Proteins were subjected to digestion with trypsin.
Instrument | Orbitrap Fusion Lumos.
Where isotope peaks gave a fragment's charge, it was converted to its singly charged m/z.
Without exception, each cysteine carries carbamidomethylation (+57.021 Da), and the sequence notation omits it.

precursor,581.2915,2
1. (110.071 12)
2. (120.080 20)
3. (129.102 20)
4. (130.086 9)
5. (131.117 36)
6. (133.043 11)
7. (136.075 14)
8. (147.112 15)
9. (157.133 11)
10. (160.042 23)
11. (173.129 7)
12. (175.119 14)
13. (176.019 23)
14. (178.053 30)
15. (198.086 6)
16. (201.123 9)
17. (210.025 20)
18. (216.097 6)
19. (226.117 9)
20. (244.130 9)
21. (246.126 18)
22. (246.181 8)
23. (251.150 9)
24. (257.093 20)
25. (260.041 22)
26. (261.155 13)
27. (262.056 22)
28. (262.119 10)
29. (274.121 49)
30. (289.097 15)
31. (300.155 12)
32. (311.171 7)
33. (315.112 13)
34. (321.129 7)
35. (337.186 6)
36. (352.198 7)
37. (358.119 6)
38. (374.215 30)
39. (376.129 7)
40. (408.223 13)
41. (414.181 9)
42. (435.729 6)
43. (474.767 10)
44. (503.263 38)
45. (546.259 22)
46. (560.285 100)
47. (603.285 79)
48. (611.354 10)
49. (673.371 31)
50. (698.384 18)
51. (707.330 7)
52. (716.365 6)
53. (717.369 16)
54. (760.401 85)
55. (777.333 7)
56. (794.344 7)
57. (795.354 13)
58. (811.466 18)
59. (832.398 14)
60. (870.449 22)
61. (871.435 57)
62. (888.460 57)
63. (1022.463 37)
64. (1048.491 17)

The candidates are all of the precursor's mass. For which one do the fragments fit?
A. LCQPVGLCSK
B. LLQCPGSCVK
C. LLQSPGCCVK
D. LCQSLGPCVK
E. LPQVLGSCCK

D: LCQSLGPCVK. b and y ions matched: 5 for A, 3 for B, 3 for C, 10 for D and 2 for E.

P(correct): 99%
Peak annotations: 147.112 y1, 246.181 y2, 503.263 y4, 560.285 y5, 673.371 y6, 337.186 y6²⁺, 760.401 y7, 888.460 y8, 1048.491 y9, 274.121 b2, 129.102 y1-H2O, 130.086 y1-NH3, 870.449 y8-H2O, 871.435 y8-NH3, 435.729 y8-H2O²⁺, 246.126 a2, 173.129 int. SL-CO, 198.086 int. QS-H2O, 201.123 int. SL, 216.097 int. QS, 289.097 int. CQ, 315.112 int. GPC, 358.119 int. CQS-H2O, 376.129 int. CQS, 414.181 int. GPCV, 133.043 imm(C(cam))